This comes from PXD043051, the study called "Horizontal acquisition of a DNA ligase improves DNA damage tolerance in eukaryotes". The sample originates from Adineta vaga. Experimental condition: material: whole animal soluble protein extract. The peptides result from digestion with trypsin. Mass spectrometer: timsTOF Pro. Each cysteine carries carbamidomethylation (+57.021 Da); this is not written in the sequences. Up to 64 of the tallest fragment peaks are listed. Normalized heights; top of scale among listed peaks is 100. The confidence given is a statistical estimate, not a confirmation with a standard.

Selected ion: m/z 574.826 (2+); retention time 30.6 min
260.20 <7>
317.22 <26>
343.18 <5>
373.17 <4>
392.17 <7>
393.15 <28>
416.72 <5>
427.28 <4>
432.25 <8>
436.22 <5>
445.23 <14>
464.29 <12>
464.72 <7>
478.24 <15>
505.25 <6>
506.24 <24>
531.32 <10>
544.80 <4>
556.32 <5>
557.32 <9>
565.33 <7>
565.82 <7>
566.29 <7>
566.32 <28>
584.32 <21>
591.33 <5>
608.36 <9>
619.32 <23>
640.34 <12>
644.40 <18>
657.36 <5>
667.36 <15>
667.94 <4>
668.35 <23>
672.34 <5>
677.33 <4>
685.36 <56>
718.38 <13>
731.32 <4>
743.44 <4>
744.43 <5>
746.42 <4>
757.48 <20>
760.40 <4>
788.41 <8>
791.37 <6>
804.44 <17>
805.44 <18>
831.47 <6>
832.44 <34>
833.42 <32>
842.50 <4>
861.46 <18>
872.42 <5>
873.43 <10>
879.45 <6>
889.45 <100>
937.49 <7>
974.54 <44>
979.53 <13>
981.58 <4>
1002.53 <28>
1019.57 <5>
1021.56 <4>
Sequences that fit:
1. RINAETFGLK, 0.99
Mods: none | Molecular formula: C51H85N15O15 | Observed mass: 1147.637 Da
Peak assignments: b8 889.45, b6 685.36, y9-18 974.54, b7 832.44, b9 1002.53, prec-17(2+) 566.32, y3 317.22, b6-17 668.35, b5 584.32, y8-18 861.46, a7 804.44, b6-18 667.36, b8(2+) 445.23, y4 464.29, y5 565.33, y2 260.20, prec-18(2+) 565.82, b5-18 566.29, y8 879.45, b8-18(2+) 436.22, b6(2+) 343.18, a6 657.36, a5 556.32, b8-17 872.42, b7(2+) 416.72